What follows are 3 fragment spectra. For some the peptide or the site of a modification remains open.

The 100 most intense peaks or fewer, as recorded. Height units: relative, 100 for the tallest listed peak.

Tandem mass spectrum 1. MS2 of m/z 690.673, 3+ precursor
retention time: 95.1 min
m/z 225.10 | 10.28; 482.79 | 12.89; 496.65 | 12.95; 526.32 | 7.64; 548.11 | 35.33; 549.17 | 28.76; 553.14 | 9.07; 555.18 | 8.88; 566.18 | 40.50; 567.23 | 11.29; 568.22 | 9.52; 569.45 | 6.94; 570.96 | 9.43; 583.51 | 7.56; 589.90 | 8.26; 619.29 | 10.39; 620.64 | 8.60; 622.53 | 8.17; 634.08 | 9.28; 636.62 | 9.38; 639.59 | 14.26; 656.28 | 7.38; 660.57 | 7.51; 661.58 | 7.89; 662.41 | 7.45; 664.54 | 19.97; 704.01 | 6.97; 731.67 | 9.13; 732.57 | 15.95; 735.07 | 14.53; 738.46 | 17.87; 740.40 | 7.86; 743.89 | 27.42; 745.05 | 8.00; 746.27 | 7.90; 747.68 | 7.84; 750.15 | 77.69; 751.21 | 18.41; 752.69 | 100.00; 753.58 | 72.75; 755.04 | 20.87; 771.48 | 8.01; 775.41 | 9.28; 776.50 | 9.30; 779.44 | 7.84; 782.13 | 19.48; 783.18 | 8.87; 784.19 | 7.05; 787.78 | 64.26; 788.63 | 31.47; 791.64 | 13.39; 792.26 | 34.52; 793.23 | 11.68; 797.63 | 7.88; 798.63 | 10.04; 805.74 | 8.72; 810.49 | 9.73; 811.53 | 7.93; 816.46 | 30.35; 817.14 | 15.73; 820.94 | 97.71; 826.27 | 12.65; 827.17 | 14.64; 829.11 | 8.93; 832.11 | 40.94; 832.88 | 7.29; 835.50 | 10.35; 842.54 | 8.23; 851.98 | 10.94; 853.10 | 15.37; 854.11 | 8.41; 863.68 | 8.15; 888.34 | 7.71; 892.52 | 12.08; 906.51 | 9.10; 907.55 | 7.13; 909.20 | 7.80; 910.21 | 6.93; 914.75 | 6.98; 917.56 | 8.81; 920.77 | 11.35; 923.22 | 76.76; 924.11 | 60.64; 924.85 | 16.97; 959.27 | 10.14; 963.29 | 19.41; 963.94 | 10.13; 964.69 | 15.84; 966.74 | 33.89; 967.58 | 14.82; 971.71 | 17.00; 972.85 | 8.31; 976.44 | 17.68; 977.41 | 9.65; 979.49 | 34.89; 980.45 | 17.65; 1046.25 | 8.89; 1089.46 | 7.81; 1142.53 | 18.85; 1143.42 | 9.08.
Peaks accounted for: b2 225.10 | b5-H2O 548.11 | b5 566.18 | b5 isotope 567.23 | b10^2+ 589.90 | y6 732.57 | y12^2+ 752.69 | b7 792.26 | b7 isotope 793.23 | y13^2+ 810.49 | b14^2+ 835.50 | y7 892.52 | b15^2+ 909.20 | y15^2+ 923.22 | y16^2+ 966.74 | y8 979.49 | y8 isotope 980.45 | y9 1142.53 | y9 isotope 1143.42
Best candidate: HSPEDPEK(+8)YSC(cam)FALFVK(+8)
Confidence: almost certain
Runners-up: none in contention
Chemical formula: C82[13C]12H136N18[15N]4O28S
Protein's organism: Homo sapiens

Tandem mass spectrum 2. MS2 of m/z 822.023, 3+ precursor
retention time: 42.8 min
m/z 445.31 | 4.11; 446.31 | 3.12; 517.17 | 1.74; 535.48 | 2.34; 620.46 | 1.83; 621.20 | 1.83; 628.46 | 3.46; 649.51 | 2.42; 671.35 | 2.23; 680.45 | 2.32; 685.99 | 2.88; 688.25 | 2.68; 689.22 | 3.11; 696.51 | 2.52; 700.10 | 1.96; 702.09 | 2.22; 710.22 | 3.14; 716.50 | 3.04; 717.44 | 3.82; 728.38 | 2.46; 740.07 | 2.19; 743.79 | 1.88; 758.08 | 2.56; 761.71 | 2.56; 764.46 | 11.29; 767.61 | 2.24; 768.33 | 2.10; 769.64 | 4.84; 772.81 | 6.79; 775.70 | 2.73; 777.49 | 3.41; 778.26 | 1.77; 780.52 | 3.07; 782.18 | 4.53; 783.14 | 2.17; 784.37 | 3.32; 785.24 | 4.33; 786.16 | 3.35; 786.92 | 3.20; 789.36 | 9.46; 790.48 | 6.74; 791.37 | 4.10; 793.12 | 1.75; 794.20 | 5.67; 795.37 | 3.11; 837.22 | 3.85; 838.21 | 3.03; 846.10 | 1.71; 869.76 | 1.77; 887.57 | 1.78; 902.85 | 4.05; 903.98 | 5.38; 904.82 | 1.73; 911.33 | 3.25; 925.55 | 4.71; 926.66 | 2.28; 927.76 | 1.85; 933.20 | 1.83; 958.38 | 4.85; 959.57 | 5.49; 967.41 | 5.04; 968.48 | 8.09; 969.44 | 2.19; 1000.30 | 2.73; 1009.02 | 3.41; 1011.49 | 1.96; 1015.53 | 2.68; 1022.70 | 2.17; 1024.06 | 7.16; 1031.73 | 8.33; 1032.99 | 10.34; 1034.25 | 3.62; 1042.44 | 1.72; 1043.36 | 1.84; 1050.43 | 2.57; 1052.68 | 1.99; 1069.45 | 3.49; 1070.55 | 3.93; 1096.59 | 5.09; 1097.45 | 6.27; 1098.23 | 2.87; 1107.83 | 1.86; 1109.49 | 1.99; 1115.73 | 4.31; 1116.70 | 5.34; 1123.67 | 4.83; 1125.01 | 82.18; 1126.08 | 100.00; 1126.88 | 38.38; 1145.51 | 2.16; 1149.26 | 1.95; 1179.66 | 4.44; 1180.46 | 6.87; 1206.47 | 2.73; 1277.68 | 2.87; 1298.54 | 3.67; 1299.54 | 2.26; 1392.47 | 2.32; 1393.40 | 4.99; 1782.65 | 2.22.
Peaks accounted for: y12^2+ 649.51 | y13^2+ 717.44 | y16^2+ 903.98 | y17^2+ 968.48 | y18^2+ 1032.99 | y19^2+ 1097.45 | y20^2+ 1126.08
Best candidate: NVGEEEDEEK(+8)GPTEDAQEDAEK(+8)
Confidence: almost certain
Runners-up: none in contention
Chemical formula: C85[13C]12H150N22[15N]4O48
Protein's organism: Homo sapiens

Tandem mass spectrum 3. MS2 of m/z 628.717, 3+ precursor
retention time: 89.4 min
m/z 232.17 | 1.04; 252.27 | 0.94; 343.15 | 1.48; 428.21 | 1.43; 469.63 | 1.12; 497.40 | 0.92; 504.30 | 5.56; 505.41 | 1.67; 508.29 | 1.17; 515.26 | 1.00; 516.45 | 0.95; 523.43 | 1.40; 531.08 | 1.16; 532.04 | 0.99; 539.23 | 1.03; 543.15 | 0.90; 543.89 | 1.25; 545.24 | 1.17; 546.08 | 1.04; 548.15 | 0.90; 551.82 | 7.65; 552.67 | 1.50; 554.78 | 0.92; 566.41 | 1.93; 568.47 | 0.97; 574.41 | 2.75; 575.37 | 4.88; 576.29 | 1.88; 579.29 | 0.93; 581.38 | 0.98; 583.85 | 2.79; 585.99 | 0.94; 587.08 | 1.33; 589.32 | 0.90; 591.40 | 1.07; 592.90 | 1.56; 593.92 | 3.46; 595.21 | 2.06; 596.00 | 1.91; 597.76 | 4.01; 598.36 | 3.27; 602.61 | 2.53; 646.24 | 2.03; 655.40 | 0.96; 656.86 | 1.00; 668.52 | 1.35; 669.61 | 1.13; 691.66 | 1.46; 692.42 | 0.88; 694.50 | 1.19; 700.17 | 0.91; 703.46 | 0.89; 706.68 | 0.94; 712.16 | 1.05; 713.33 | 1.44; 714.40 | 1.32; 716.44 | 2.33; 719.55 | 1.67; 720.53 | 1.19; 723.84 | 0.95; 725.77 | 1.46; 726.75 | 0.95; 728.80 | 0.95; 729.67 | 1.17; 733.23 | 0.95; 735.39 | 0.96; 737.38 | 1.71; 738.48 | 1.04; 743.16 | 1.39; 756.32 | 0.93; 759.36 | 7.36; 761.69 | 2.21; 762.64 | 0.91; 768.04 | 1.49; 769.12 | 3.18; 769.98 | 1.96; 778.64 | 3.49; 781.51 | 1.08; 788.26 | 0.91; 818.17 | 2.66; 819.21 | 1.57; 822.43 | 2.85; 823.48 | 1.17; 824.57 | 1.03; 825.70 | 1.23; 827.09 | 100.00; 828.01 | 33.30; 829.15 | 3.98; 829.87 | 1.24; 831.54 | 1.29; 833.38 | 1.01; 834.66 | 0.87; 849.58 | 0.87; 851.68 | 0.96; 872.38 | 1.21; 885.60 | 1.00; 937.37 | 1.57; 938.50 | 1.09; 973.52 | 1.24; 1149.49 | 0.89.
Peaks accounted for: y4 504.30 | y4 isotope 505.41 | y14^3+ 551.82 | y13^2+ 778.64 | y14-H2O^2+ 818.17 | y7 822.43 | y7 isotope 823.48 | y14^2+ 827.09
Best candidate: VK(+4)PPK(+4)YLLDSC(cam)APLLR(+6)
Confidence: more likely than not
Runners-up: none in contention

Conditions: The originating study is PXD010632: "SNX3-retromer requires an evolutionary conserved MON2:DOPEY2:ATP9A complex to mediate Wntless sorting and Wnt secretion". Sample origin: Homo sapiens. The sample: strain: RPE-1; material: cell lysate; extract: GFP nanotrap immunoprecipitation; silac channels: GFP (light), GFP-SNX3 (medium), GFP-SNX12 (heavy). Digestion was done with trypsin. Fragmentation: CID; instrument: LTQ Orbitrap Velos. Fragment m/z values are accurate only to about 0.5.